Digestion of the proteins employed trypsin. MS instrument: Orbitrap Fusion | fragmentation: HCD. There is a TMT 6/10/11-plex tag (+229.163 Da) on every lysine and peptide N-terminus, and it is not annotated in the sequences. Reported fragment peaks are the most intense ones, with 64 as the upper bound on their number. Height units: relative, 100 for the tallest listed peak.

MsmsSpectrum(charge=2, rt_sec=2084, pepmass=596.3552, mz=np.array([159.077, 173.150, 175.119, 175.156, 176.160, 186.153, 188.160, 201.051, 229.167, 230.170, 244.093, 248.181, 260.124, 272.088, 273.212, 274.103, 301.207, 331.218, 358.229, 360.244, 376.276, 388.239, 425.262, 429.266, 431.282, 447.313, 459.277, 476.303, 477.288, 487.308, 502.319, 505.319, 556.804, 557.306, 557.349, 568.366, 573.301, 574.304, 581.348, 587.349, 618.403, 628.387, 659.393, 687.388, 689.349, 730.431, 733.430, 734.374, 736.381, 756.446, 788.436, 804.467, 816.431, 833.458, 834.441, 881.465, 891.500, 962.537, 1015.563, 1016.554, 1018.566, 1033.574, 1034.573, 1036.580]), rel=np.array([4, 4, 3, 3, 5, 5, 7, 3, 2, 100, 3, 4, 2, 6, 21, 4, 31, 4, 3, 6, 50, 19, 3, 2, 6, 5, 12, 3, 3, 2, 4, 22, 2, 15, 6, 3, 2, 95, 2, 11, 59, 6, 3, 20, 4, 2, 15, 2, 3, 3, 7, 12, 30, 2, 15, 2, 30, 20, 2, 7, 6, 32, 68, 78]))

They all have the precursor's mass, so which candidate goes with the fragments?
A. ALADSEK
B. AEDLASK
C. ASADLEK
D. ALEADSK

Choose C, ASADLEK.

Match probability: 0.99
What each peak is:
| m/z | ion |
|---|---|
| 230.17 | whole tag |
| 574.30 | b(4)+ |
| 618.40 | y(3)+ |
| 376.28 | y(1)+ |
| 301.21 | b(1)+ |
| 816.43 | b(6)+ |
| 891.50 | y(6)+ |
| 505.32 | y(2)+ |
| 273.21 | a(1)+ |
| 687.39 | b(5)+ |
| 388.24 | b(2)+ |
| 733.43 | y(4)+ |
| 459.28 | b(3)+ |
| 804.47 | y(5)+ |
| 587.35 | prec-H2O++ |
| 788.44 | a(6)+ |
| 360.24 | a(2)+ |
| 431.28 | a(3)+ |
| 159.08 | internal SA |
| 274.10 | internal SAD |
| 659.39 | a(5)+ |
| 487.31 | y(2)-H2O+ |